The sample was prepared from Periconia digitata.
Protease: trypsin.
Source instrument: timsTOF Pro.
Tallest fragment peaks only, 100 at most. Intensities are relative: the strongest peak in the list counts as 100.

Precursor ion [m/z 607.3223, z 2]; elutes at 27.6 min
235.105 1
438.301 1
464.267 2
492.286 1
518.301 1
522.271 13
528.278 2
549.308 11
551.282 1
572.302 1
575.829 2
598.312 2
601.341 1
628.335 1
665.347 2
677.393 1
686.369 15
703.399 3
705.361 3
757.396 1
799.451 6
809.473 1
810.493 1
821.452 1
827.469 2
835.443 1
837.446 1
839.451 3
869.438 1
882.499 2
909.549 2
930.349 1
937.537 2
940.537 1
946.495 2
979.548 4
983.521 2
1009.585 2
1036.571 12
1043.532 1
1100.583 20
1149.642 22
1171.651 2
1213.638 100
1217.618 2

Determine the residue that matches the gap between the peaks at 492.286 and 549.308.
The two peaks differ by 57.022; this matches glycine (G), residue mass 57.021.

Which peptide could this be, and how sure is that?
IGPM[Oxidation]LHGLFGR
Conf.: 0.99

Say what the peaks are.
492.286 -> y4; 522.271 -> y9^2; 528.278 -> b5; 549.308 -> y5; 598.312 -> precursor-H2O^2; 601.341 -> b6-CH4SO; 665.347 -> b6; 686.369 -> y6; 799.451 -> y7; 835.443 -> b8; 946.495 -> y8; 1043.532 -> y9; 1100.583 -> y10; 1213.638 -> precursor

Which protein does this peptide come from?
Cytochrome c (PDIGIT_LOCUS12713, A0A9W4UR09), residues 81 to 91.

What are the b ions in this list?
b5, b6 and b8.

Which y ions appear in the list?
y4, y5, y6, y7, y8, y9 and y10.